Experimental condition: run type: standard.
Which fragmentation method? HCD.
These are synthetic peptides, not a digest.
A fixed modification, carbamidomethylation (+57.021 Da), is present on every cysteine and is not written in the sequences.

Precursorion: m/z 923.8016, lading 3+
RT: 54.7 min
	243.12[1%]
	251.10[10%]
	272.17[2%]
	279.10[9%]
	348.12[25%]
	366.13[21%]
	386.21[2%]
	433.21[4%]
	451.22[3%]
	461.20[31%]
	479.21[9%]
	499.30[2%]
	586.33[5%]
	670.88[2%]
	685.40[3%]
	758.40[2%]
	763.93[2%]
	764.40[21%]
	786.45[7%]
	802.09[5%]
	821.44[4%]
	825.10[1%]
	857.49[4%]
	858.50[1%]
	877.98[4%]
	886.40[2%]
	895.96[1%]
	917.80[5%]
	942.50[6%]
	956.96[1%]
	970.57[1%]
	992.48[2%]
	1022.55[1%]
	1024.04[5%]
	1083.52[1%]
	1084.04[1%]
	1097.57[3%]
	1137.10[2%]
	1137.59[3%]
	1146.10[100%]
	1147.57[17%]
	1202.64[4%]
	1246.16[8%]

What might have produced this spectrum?
DYSLPFYEIDWNQKLATVSLNPR [0.99]

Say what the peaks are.
251.10 [a2], 272.17 [y2], 279.10 [b2], 348.12 [b3-H2O], 366.13 [b3], 386.21 [y3], 451.22 [a4], 461.20 [b4-H2O], 479.21 [b4], 499.30 [y4], 586.33 [y5], 670.88 [y12^2+], 685.40 [y6], 763.93 [y13^2+], 786.45 [y7], 802.09 [y20^3+], 821.44 [y14^2+], 857.49 [y8], 877.98 [y15^2+], 886.40 [b7], 917.80 [prec-H2O^3+], 942.50 [y16^2+], 956.96 [b15^2+], 970.57 [y9], 992.48 [b16^2+], 1024.04 [y17^2+], 1083.52 [b18-H2O^2+], 1084.04 [b18-NH3^2+], 1097.57 [y18^2+], 1137.10 [y19-H2O^2+], 1137.59 [y19-NH3^2+], 1146.10 [y19^2+], 1202.64 [y20^2+], 1246.16 [y21^2+]